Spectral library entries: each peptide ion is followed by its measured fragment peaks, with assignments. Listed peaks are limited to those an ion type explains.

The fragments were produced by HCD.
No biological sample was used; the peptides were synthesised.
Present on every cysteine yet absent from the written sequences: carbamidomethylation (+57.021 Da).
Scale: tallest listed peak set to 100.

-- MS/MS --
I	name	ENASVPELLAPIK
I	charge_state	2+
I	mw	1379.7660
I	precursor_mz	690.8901
{147.113, 3%} (y1)
{226.082, 14%} (b2-H2O)
{227.103, 4%} (int(PE))
{244.093, 12%} (b2)
{297.119, 13%} (b3-H2O)
{315.130, 7%} (b3)
{340.186, 7%} (int(PEL))
{357.250, 26%} (y3)
{384.151, 20%} (b4-H2O)
{402.161, 4%} (b4)
{428.286, 13%} (y4)
{440.778, 9%} (y8^2)
{453.271, 4%} (int(PELL))
{483.220, 7%} (b5-H2O)
{524.307, 9%} (int(PELLA))
{541.370, 5%} (y5)
{621.361, 3%} (int(PELLAP))
{654.454, 5%} (y6)
{783.498, 3%} (y7)
{880.550, 100%} (y8)
{979.618, 8%} (y9)
{1066.651, 12%} (y10)
{1137.685, 8%} (y11)
ID confidence: high, 99%

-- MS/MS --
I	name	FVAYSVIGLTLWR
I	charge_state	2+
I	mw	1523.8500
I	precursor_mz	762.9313
{120.080, 67%} (imm(F))
{136.075, 26%} (imm(Y))
{175.119, 100%} (y1)
{219.148, 63%} (a2)
{247.142, 49%} (b2)
{318.182, 33%} (b3)
{575.328, 24%} (y4)
{631.343, 51%} (y11-NH3^2)
{649.340, 22%} (b6-H2O)
{745.433, 57%} (y6)
{858.509, 26%} (y7)
{1044.615, 46%} (y9)
{1207.686, 25%} (y10)
ID confidence: high, 99%

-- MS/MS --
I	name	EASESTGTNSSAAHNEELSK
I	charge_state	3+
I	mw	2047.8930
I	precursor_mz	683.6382
{102.055, 20%} (a1)
{147.113, 13%} (y1)
{173.092, 48%} (a2)
{183.076, 28%} (b2-H2O)
{189.087, 23%} (int(ST))
{199.071, 38%} (int(SE-H2O))
{201.087, 26%} (b2)
{217.082, 49%} (int(SE))
{234.145, 33%} (y2)
{270.108, 38%} (b3-H2O)
{286.103, 10%} (int(SES-H2O))
{304.114, 13%} (int(SES))
{347.229, 19%} (y3)
{399.152, 16%} (b4-H2O)
{586.781, 16%} (y11^2)
{643.804, 32%} (y12^2)
{694.325, 32%} (y13^2)
{713.832, 20%} (y14-H2O^2)
{714.328, 20%} (y14-NH3^2)
{719.358, 22%} (y6)
{722.836, 99%} (y14^2)
{764.359, 12%} (y15-H2O^2)
{764.856, 18%} (y15-H2O^2 iso1)
{773.360, 80%} (y15^2)
{807.871, 23%} (y16-H2O^2)
{808.368, 27%} (y16-NH3^2)
{816.876, 100%} (y16^2)
{856.414, 31%} (y7)
{872.389, 14%} (y17-H2O^2)
{881.401, 13%} (y17^2)
{924.916, 34%} (y18^2)
{927.454, 34%} (y8)
{998.487, 21%} (y9)
{1085.522, 25%} (y10)
{1172.556, 20%} (y11)
ID confidence: high, 99%

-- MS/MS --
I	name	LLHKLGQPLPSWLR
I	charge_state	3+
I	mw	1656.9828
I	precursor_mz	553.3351
{110.071, 6%} (imm(H))
{175.119, 5%} (y1)
{183.149, 10%} (int(PL-CO))
{199.181, 12%} (a2)
{211.145, 5%} (int(PL))
{227.175, 4%} (b2)
{266.160, 3%} (int(HK))
{329.688, 9%} (y5^2)
{364.235, 5%} (b3)
{387.237, 5%} (b7-NH3^2)
{435.764, 5%} (b8-NH3^2)
{444.278, 13%} (b8^2)
{492.310, 3%} (b9-NH3^2)
{500.819, 7%} (b9^2)
{561.314, 6%} (y4)
{640.363, 4%} (y5-H2O)
{641.347, 4%} (y5-NH3)
{658.367, 100%} (y5)
{716.415, 6%} (y12^2)
{771.456, 3%} (y6)
{790.497, 9%} (b7)
{868.506, 12%} (y7)
ID confidence: high, 99%

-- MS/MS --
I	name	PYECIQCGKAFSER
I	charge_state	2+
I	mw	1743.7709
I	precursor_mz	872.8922
{133.042, 9%} (imm(C(cam)))
{136.076, 20%} (imm(Y))
{175.119, 41%} (y1)
{186.123, 6%} (int(GK))
{233.128, 100%} (a2)
{246.127, 21%} (int(CI-CO))
{261.124, 59%} (b2)
{272.069, 12%} (int(EC-H2O))
{274.123, 8%} (int(CI))
{290.079, 20%} (int(EC))
{293.113, 13%} (int(YE))
{346.154, 6%} (int(CGK))
{390.166, 51%} (b3)
{391.191, 14%} (y3)
{402.181, 9%} (int(CIQ))
{453.147, 17%} (int(YEC))
{522.201, 15%} (a4)
{538.263, 17%} (y4)
{550.196, 31%} (b4)
{609.297, 26%} (y5)
{737.393, 8%} (y6)
{794.413, 31%} (y7)
{937.417, 8%} (y8-NH3)
{954.448, 44%} (y8)
{1064.497, 13%} (y9-H2O)
{1065.488, 27%} (y9-NH3)
{1082.504, 62%} (y9)
{1195.593, 28%} (y10)
{1355.617, 26%} (y11)
{1466.640, 6%} (y12-H2O)
ID confidence: high, 99%

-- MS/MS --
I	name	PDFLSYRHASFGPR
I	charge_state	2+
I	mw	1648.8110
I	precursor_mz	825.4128
{175.119, 4%} (y1)
{213.088, 9%} (b2)
{255.144, 4%} (y2-NH3)
{312.166, 5%} (y3-NH3)
{329.191, 3%} (y3)
{360.155, 12%} (b3)
{546.271, 2%} (y5-NH3)
{563.290, 2%} (y5)
{580.785, 3%} (y10-NH3^2)
{634.338, 4%} (y6)
{710.368, 4%} (y12-H2O^2)
{710.862, 11%} (y12-NH3^2)
{719.373, 100%} (y12^2)
{768.373, 4%} (y13-NH3^2)
{771.385, 16%} (y7)
{776.885, 4%} (y13^2)
{816.410, 14%} (precursor-H2O^2)
{816.902, 32%} (precursor-NH3^2)
{879.442, 3%} (b7)
{910.463, 3%} (y8-NH3)
{1073.530, 5%} (y9-NH3)
{1160.568, 11%} (y10-NH3)
{1378.649, 3%} (b12)
{1475.703, 2%} (b13)
ID confidence: high, 99%